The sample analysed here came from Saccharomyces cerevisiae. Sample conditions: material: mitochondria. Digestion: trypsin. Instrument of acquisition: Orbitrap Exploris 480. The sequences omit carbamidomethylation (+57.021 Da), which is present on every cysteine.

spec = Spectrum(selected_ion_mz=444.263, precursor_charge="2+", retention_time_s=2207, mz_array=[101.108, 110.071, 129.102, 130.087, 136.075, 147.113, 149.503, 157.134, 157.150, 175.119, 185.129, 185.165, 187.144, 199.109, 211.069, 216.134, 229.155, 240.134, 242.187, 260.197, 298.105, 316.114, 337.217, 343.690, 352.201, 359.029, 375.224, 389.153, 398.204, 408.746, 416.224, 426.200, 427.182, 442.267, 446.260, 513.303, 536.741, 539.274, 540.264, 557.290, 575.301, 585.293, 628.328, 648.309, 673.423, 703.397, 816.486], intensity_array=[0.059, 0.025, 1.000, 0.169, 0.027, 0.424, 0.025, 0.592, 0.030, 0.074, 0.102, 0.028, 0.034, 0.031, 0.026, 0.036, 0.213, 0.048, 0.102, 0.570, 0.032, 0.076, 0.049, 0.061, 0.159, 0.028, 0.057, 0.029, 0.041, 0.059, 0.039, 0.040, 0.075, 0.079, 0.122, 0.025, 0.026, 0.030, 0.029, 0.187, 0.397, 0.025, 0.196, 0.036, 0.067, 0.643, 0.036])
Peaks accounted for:
m/z 129.102: y(1)-H2O
m/z 703.397: y(6)
m/z 157.134: a(2)
m/z 260.197: y(2)
m/z 147.113: y(1)
m/z 575.301: y(5)
m/z 628.328: b(6)
m/z 557.290: y(5)-H2O
m/z 130.087: y(1)-NH3
m/z 352.201: y(6)++
m/z 446.260: y(4)
m/z 242.187: y(2)-H2O
m/z 185.129: b(2)
m/z 442.267: b(4)
m/z 316.114: int. EAD
m/z 343.690: y(6)-NH3++
m/z 101.108: imm. K
m/z 408.746: y(7)++
m/z 375.224: y(3)
m/z 816.486: y(7)
m/z 298.105: int. EAD-H2O
m/z 513.303: b(5)
Top candidate: ALKEADLK
Assignment confidence: 0.99
Could also be: none
Modified residues: none
Elemental formula: C39H70N10O13
Monoisotopic mass: 886.5124 Da
Intensity explained: 82%
Backbone bonds with an ion: 7 of 7
Protein: Alcohol dehydrogenase 3, mitochondrial (ADH3, P07246)
Position in protein: 189-196
Organism: Saccharomyces cerevisiae
Measured neutral mass: 886.511 Da